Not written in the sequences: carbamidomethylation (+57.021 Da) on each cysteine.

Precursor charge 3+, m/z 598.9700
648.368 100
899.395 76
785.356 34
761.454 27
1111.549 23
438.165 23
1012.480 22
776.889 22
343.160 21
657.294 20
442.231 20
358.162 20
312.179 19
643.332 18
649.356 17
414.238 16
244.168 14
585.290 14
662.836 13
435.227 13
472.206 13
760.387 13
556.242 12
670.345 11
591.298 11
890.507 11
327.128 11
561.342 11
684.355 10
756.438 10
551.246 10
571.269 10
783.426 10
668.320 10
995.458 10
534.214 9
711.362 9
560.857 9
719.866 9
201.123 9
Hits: {"LEDLNVVINQTEDHR": 0.99}
Modified residues: none
Calculated monoisotopic mass: 1793.8908 Da
Precursor error: -1.5 ppm
Matched intensity: 48%
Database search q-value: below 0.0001
Precursor neutral mass: 1793.888 Da
Ion assignments: y2 312.18, y4 556.24, y5 657.29, y6 785.36, y7 899.40, y8 1012.48, y9 1111.55, y11²⁺ 662.84, y13²⁺ 776.89, b3 358.16, b5 585.29, b6 684.36, b7 783.43, y8-NH3 995.46, DLN internal 343.16, DLNV internal 442.23, EDLN internal 472.21

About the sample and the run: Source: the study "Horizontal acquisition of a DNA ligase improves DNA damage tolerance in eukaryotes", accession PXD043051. The specimen is from Adineta vaga. The digest was prepared with trypsin. The spectra were recorded on timsTOF Pro.